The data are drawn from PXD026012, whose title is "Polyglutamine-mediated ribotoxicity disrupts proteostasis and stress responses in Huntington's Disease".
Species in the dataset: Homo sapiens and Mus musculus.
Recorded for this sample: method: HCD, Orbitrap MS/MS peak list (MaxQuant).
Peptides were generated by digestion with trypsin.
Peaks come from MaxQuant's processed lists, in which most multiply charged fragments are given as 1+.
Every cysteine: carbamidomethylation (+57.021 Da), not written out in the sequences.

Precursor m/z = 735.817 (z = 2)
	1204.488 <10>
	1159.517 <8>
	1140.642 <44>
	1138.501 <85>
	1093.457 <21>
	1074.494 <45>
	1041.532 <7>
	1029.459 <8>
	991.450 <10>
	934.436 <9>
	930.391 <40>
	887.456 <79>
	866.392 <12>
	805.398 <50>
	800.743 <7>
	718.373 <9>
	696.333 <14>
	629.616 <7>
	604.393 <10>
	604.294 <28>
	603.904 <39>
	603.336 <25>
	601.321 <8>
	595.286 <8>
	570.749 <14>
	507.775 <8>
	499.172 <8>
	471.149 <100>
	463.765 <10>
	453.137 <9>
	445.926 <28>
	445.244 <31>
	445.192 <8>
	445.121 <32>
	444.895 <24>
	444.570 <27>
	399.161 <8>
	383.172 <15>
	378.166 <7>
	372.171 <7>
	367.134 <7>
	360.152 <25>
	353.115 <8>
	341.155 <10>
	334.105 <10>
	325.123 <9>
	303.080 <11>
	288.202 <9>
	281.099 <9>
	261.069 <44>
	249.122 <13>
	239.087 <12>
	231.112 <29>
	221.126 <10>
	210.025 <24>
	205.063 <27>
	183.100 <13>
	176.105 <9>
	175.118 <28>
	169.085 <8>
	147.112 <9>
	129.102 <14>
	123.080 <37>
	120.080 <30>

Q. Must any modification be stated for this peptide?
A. Yes. Modification entry: oxidation on M6 and oxidation on M11.

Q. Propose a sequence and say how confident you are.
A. FTEYSM[Oxidation]TSSVM[Oxidation]R (secure, 99%)

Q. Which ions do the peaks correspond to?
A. 120.080 imm F | 175.118 y1 | 221.126 a2 | 231.112 b2-H2O | 249.122 b2 | 360.152 b3-H2O | 378.166 b3 | 595.286 y5 | 696.333 y6 | 930.391 y8 | 1029.459 y9-CH4SO | 1093.457 y9 | 1204.488 y10-H2O

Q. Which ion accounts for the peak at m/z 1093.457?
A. The peak at m/z 1093.457 comes from y9, that is, the last 9 residues (YSMTSSVMR), charge 1+.

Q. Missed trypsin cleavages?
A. No site was missed.

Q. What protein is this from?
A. Protein LTV1 homolog (LTV1, Q96GA3, Homo sapiens), residues 240 to 251; it is shared, with other genes numbering 1.

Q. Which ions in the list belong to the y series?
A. y1, y5, y6, y8 and y9.